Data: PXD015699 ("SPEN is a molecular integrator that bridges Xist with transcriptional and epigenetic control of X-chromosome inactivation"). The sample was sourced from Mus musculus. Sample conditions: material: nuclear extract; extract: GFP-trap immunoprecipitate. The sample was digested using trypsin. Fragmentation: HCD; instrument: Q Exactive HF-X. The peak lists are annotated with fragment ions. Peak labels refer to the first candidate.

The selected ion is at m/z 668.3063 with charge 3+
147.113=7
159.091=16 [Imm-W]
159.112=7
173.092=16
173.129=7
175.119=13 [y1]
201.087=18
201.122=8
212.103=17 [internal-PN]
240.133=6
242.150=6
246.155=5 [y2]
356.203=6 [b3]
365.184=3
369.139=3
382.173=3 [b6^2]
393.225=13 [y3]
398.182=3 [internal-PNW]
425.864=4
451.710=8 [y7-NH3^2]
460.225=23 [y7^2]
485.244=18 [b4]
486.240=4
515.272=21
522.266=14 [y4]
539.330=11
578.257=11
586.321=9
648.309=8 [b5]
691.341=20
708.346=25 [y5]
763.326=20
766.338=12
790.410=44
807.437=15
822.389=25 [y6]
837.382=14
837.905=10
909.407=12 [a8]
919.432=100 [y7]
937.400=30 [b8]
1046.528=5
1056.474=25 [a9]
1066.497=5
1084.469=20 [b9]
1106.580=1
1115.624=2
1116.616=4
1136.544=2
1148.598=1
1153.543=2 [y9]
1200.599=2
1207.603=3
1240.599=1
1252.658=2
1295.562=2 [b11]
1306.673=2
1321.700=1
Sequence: RAQEYDSSFPNWEFAR - secure, 99%
Mods: none
Calculated monoisotopic mass: 2001.8969 Da
Error: +0.1 ppm
Intensity explained: 56%
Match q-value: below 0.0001